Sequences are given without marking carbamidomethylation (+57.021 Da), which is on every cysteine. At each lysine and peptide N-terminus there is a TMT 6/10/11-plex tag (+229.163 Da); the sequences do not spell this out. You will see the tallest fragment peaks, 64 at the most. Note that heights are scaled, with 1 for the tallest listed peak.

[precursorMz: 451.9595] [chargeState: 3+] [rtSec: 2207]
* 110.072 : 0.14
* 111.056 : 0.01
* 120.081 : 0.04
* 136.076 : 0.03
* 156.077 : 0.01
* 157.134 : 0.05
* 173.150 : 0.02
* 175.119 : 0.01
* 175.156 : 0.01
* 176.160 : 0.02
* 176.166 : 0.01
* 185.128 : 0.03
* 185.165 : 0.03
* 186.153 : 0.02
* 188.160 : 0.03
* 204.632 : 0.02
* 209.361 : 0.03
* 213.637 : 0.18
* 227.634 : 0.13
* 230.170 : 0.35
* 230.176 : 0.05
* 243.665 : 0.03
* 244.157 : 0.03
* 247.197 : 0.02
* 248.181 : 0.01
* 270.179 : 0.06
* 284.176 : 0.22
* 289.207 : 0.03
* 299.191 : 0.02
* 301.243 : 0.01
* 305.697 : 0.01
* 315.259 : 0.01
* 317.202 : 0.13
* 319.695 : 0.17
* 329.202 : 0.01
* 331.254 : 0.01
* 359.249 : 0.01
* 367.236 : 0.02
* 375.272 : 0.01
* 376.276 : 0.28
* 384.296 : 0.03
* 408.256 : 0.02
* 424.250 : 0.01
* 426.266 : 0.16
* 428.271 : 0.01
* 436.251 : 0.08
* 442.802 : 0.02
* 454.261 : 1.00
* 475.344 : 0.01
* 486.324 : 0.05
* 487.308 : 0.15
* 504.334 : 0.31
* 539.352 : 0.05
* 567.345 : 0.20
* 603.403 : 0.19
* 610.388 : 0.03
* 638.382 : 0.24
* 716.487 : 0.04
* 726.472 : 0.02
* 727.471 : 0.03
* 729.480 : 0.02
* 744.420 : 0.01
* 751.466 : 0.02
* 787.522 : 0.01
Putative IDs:
  SHLAIVQK [0.99]
Chemical formula: C56[13C]8H110N14[15N]2O15
Calculated mass: 1352.8546 Da
Mass error: +1.6 ppm
Explained intensity: 81%
Bonds covered: 7 of 7
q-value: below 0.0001
Neutral mass: 1352.857 Da
Annotation:
- 376.276: y1
- 504.334: y2
- 603.403: y3
- 716.487: y4
- 787.522: y5
- 317.202: b1
- 454.261: b2
- 227.634: b2²⁺
- 567.345: b3
- 284.176: b3²⁺
- 638.382: b4
- 319.695: b4²⁺
- 751.466: b5
- 359.249: y1-NH3
- 486.324: y2-H2O
- 487.308: y2-NH3
- 244.157: y2-NH3²⁺
- 436.251: b2-H2O
- 289.207: a1
- 426.266: a2
- 539.352: a3
- 610.388: a4
- 157.134: LA-CO internal
- 185.128: LA internal
- 110.072: imm H
- 230.170: whole tag

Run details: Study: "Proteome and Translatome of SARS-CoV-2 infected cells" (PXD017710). The sample originates from Homo sapiens. The sample: run type: fraction series; material: cells; fraction: 7. Proteolysis was carried out with trypsin. Acquired on Q Exactive HF with HCD.